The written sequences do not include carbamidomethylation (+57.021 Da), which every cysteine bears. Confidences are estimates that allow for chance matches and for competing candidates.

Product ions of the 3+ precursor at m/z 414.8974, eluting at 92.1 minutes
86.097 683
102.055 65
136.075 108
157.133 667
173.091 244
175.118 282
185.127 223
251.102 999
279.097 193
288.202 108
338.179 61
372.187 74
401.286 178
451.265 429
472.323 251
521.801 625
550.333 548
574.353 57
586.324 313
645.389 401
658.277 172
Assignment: AEGREDIAILR [secure, 99%]
Modified residues: none
Molecular formula: C52H91N17O18
Theoretical neutral mass: 1241.6728 Da
Intensity explained: 57%
Bond coverage: 7 of 10
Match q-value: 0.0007
Protein match: 2-oxoglutarate dehydrogenase E1 component (sucA, Q88FA9)
Precursor neutral mass: 1241.670 Da
Order not fixed by the main ion series: G3-D6
Peak identities: 175.118 = y1; 288.202 = y2; 401.286 = y3; 472.323 = y4; 521.801 = y9²⁺; 586.324 = y10²⁺; 658.277 = b6; 173.091 = a2; 157.133 = IA-CO internal; 185.127 = IA internal; 86.097 = imm L/I; 102.055 = imm E

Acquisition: The sample material stems from Pseudomonas putida KT2440. Recorded for this sample: strain: PaW85 (KT2440 isogenic); material: whole cells; genotype: rluA deletion; medium: M9 glucose + casamino acids; time: mid-log phase. The digest was prepared with trypsin. What were the spectra measured on? LTQ Orbitrap XL.